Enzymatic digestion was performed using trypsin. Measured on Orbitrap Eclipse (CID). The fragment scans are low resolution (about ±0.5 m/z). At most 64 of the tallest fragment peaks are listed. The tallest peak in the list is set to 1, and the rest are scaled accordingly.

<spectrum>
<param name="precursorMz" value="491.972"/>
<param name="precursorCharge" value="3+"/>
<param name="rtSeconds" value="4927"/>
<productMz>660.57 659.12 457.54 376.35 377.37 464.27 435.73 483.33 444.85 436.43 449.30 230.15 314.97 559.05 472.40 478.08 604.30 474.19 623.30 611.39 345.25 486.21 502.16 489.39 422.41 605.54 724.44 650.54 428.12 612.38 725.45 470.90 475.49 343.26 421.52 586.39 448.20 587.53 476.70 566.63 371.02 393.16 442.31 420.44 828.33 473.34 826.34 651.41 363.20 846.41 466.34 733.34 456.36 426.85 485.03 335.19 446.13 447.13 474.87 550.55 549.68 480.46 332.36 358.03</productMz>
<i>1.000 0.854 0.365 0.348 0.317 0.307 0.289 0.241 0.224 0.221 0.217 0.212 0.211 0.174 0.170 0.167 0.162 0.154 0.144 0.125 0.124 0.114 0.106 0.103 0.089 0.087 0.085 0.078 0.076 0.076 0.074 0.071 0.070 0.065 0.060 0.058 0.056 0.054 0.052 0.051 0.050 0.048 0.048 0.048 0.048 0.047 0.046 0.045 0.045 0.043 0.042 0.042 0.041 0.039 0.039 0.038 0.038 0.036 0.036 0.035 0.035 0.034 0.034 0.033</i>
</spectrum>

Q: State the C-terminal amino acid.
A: It is lysine (K).

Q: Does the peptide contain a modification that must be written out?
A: Yes. What should be reported: a TMT 6/10/11-plex tag on the N-terminus and a TMT 6/10/11-plex tag on K8.

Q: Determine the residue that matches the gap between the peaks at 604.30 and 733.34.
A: Gap 129.04: glutamate (E), residue mass 129.04.

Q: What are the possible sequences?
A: [TMT6plex]-LERLEDLK[TMT6plex], highly likely, 95%

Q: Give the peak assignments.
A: {"376.35": "y1 +K[TMT6plex]", "489.39": "y2 +L", "604.30": "y3 +D", "733.34": "y4 +E", "846.41": "y5 +L", "502.16": "y6 2+ +R", "343.26": "b1 +[TMT6plex]-L", "314.97": "b3 2+ +ER", "435.73": "b5 2+ +LE", "586.39": "y3-H2O", "611.39": "b3-NH3", "472.40": "b2 or y2-NH3", "486.21": "p-H2O 3+"}

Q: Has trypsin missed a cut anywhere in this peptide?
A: Missed sites: 1, after R3.

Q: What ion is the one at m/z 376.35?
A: m/z 376.35 is labelled y1, which refers to the last residue (K), charge 1+.